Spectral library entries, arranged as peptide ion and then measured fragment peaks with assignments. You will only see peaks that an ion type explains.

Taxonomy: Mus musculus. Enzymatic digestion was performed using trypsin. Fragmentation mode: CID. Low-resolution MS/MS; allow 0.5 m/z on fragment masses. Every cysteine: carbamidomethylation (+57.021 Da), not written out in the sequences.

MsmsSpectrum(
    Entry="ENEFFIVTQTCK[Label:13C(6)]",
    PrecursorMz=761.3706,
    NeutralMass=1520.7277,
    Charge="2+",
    productMz=np.array([313.17,355.15,414.21,502.18,520.15,524.36,525.29,542.30,543.30,626.38,643.24,644.34,649.19,667.28,668.31,725.33,742.44,743.52,780.29,781.28,855.52,856.53,861.38,862.41,863.29,879.51,880.40,962.46,980.53,1002.52,1003.49,1091.50,1108.55,1109.53,1149.67,1150.65,1209.71,1278.64,1279.56,1369.54]),
    rel_int=np.array([4,9,21,34,6,5,6,19,5,4,100,19,49,15,3,3,79,36,17,4,63,14,20,21,10,16,6,8,6,35,18,3,9,3,16,7,3,3,3,3]),
    assignment=["y2+","b3-H2O+","y3+","b4-H2O+","b4+","y4-H2O+","y4-NH3+","y4+","y4+ isotope","y5-NH3+","y5+","y5+ isotope","b5-H2O+","b5+","b5+ isotope","y6-NH3+","y6+","y6+ isotope","b6+","b6+ isotope","y7+","y7+ isotope","b7-H2O+","b7-NH3+","b7-NH3+ isotope","b7+","b7+ isotope","b8-H2O+","b8+","y8+","y8+ isotope","b9-NH3+","b9+","b9+ isotope","y9+","y9+ isotope","b10+","y10+","y10+ isotope","b11+"]
)
Confidence: very strong

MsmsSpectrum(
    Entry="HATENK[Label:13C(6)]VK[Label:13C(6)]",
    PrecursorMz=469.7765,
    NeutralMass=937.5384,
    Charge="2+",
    productMz=np.array([153.19,181.11,209.18,252.21,393.93,421.30,439.30,440.16,460.84,500.37,501.31,669.33,687.33,688.31,730.43,731.54,768.40,783.53,786.52,801.53,802.58]),
    rel_int=np.array([7,8,60,13,13,3,10,1,100,10,4,4,18,6,64,16,31,5,10,27,6]),
    assignment=["y1+","a2+","b2+","y2+","b7++","b4-H2O+","b4+","b4+ isotope","precursor-H2O++","y4+","y4+ isotope","b6-H2O+","b6+","b6+ isotope","y6+","y6+ isotope","b7-H2O+","y7-H2O+","b7+","y7+","y7+ isotope"]
)
Confidence: very strong

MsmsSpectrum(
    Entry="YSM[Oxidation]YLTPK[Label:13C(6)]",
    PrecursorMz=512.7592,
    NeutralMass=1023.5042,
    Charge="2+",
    productMz=np.array([223.08,250.01,250.99,351.23,388.14,464.38,503.67,561.09,627.32,656.25,674.31,774.26,843.42]),
    rel_int=np.array([15,16,17,33,31,6,100,4,29,12,18,20,8]),
    assignment=["a2+","y2+","b2+","y3+","y6++","y4+","precursor-H2O++","b4+","y5+","b5-H2O+","b5+","y6+","y7-H2O+"]
)
Confidence: strong
Also possible: YENEVTLR at M+1, very weak

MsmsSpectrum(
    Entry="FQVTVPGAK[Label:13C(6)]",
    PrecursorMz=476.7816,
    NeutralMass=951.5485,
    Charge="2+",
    productMz=np.array([259.11,276.16,375.18,376.18,378.21,379.21,459.15,467.54,560.37,578.39,579.34,677.43,678.32]),
    rel_int=np.array([10,55,23,5,18,2,11,17,3,45,7,100,29]),
    assignment=["b2-NH3+","b2+","b3+","b3+ isotope","y4+","y4+ isotope","b4-NH3+","precursor-H2O++","y6-H2O+","y6+","y6+ isotope","y7+","y7+ isotope"]
)
Confidence: very strong